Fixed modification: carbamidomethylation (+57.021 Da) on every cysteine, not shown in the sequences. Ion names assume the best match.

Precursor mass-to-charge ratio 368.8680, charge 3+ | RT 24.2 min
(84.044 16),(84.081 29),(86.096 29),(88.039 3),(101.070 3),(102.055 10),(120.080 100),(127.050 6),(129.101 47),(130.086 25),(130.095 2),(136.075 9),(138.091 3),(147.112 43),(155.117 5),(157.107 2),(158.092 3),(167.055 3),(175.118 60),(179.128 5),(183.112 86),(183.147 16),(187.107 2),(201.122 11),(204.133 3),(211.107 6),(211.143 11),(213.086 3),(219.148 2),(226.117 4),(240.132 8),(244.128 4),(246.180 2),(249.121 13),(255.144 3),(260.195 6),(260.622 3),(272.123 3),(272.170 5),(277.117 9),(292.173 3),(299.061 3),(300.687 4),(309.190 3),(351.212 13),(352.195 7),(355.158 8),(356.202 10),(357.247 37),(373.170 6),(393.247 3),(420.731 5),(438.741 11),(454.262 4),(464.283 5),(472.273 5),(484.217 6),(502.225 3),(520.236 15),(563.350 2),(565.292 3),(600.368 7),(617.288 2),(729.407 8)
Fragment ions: 147.11: y1, 260.20: y2, 357.25: y3, 179.13: y3++, 472.27: y4, 600.37: y5, 300.69: y5++, 729.41: y6, 438.74: y7++, 129.10: y1-H2O, 130.09: y1-NH3, 454.26: y4-H2O, 292.17: y5-NH3++, 356.20: y6-H2O++, 211.11: b2-H2O, 102.06: a1, 201.12: a2, 183.15: internal PI-CO, 211.14: internal PI, 213.09: internal DP, 244.13: internal KD, 249.12: internal FE-CO, 277.12: internal FE, 355.16: internal EKD-H2O, 373.17: internal EKD, 520.24: internal FEKD, 84.04: imm E-H2O, 84.08: imm K-NH3, 86.10: imm L/I, 88.04: imm D, 120.08: imm F
Leading candidate: EVFEKDPIK (99%)
Modifications: none
Mass error: -3.7 ppm
Bonds covered: 7 of 8
Protein: Protein arginine N-methyltransferase 5 (PRMT5, O14744)
Location: 325-333
Observed mass: 1103.582 Da
Cleavage: one end was not made by the enzyme

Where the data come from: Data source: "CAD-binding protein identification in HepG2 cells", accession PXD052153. The sample derives from Homo sapiens. Sample details: strain: HepG2; material: cell lysate; genotype: stable expression of FLAG-tagged CAD; treatment: pull-down with bait FLAG-CAD; extract: anti-FLAG M2 affinity purification, on-bead tryptic digest. The peptides result from digestion with trypsin. Fragmentation by HCD; spectra measured on Q Exactive.